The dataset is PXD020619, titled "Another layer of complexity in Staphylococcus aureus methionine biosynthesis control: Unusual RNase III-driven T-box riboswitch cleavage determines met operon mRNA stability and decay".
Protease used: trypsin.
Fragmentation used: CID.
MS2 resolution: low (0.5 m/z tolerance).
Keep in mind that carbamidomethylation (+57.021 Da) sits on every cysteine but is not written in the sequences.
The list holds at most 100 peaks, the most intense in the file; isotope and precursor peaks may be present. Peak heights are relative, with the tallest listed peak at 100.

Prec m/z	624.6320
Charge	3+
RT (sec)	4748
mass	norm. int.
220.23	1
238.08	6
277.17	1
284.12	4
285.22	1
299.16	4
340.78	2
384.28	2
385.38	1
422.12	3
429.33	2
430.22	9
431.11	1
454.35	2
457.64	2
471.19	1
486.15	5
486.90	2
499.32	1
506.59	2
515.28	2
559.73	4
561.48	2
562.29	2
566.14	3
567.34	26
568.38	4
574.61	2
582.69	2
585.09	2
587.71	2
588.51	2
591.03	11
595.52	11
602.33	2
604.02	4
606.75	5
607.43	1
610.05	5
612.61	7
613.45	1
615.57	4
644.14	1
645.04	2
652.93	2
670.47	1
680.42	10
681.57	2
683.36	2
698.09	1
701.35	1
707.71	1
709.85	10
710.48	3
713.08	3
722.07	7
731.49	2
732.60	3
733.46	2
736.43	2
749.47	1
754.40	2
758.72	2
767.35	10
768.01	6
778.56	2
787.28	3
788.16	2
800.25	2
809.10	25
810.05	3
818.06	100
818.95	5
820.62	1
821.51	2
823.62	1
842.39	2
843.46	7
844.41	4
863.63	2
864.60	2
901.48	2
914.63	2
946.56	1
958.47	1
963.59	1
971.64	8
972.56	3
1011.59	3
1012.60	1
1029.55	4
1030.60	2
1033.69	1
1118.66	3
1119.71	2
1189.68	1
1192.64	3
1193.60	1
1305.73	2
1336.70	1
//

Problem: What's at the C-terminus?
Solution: R, that is, arginine.

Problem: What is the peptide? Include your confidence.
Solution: TK[Label:13C(6)15N(2)]TDNDAFGAYLHMGGR[Label:13C(6)15N(4)]
Probability: 0.99

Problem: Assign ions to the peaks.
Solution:
238.08 b2
299.16 y3
340.78 y6 2+
430.22 y4
431.11 y4 isotope
515.28 b10 2+
559.73 y10 2+
567.34 y5
568.38 b5
591.03 y16 3+
595.52 y11 2+
680.42 y6
681.57 y6 isotope
709.85 y13 2+
722.07 b13 2+
767.35 y14 2+
809.10 y15-H2O 2+
818.06 y15 2+
843.46 y7
914.63 y8
971.64 y9
972.56 y9 isotope
1011.59 b10-H2O
1012.60 b10-H2O isotope
1029.55 b10
1030.60 b10 isotope
1118.66 y10
1119.71 y10 isotope
1192.64 b11
1193.60 b11 isotope
1305.73 b12

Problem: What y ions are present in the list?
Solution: y3, y4, y5, y6, y7, y8, y9, y10, y11, y13, y14, y15 and y16.